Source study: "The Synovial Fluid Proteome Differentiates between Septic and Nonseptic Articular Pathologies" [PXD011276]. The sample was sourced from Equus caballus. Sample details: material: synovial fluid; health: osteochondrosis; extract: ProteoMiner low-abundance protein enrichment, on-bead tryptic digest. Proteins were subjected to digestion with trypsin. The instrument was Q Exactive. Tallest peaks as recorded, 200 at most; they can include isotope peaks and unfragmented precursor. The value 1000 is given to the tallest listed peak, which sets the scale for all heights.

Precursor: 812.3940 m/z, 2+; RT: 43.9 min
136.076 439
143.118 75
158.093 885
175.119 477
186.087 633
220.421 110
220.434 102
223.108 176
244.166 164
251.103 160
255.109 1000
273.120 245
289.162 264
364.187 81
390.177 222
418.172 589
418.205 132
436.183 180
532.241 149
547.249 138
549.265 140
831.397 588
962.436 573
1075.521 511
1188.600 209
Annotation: 175.119 y1; 289.162 y2; 418.205 y3; 547.249 y4; 831.397 y7; 962.436 y8; 1075.521 y9; 1188.600 y10; 186.087 b2; 273.120 b3; 436.183 b4; 549.265 b5; 255.109 b3-H2O; 418.172 b4-H2O; 158.093 a2; 223.108 int. SY-CO; 251.103 int. SY; 364.187 int. SYL; 136.076 imm. Y
Proposed sequence: [Carbamidomethyl]-GASYLLMGQVEENR
ID confidence: medium, 70%
Other possibilities: nothing close
Precursor neutral mass: 1622.773 Da